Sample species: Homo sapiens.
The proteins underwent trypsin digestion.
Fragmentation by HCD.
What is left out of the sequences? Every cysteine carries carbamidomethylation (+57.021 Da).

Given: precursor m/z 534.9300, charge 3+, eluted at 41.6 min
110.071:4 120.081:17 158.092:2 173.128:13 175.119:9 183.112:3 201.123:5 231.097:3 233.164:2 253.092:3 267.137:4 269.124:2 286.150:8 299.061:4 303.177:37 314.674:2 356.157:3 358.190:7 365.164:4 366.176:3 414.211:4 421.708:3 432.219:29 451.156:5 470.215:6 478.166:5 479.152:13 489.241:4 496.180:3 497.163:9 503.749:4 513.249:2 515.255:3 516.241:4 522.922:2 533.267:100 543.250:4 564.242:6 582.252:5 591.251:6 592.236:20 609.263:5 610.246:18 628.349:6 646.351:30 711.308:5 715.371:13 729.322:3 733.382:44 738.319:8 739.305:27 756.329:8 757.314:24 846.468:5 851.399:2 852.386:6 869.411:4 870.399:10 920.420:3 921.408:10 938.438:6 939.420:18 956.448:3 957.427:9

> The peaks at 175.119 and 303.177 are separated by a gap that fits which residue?
Observed difference: 128.058. Matching residue: glutamine (Q). Residue mass: 128.059.

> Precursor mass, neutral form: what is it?
It is 1601.768 Da, since (m/z − 1.00728) × 3 gives that value.

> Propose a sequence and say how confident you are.
EN[Deamidated]DHLFLSLTEQR
Reliability: high

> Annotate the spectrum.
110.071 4 imm. H
120.081 17 imm. F
158.092 2 y1-NH3
173.128 13 internal LS-CO
175.119 9 y1
183.112 3 internal LS-H2O
201.123 5 internal LS
231.097 3 internal TE
233.164 2 unassigned
253.092 3 internal DH
267.137 4 y4++
269.124 2 unassigned
286.150 8 y2-NH3
299.061 4 unassigned
303.177 37 y2
314.674 2 y5-H2O++
356.157 3 unassigned
358.190 7 y6-H2O++
365.164 4 unassigned
366.176 3 internal DHL
414.211 4 y3-H2O
421.708 3 unassigned
432.219 29 y3
451.156 5 unassigned
470.215 6 b8-H2O++
478.166 5 unassigned
479.152 13 b4-H2O
489.241 4 unassigned
496.180 3 unassigned
497.163 9 b4
503.749 4 unassigned
513.249 2 internal DHLF
515.255 3 y4-H2O
516.241 4 y4-NH3
522.922 2 unassigned
533.267 100 y4
543.250 4 unassigned
564.242 6 unassigned
582.252 5 a5
591.251 6 unassigned
592.236 20 b5-H2O
609.263 5 unassigned
610.246 18 b5
628.349 6 unassigned
646.351 30 y5
711.308 5 unassigned
715.371 13 y6-H2O
729.322 3 a6
733.382 44 y6
738.319 8 unassigned
739.305 27 b6-H2O
756.329 8 unassigned
757.314 24 b6
846.468 5 y7
851.399 2 unassigned
852.386 6 b7-H2O
869.411 4 unassigned
870.399 10 b7
920.420 3 unassigned
921.408 10 unassigned
938.438 6 unassigned
939.420 18 b8-H2O
956.448 3 unassigned
957.427 9 b8

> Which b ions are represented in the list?
b4, b5, b6, b7 and b8.

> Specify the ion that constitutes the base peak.
The peak at m/z 533.267 is y4: the last 4 residues (TEQR), charge 1+.

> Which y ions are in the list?
y1, y2, y3, y4, y5, y6 and y7.

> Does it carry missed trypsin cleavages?
It has none.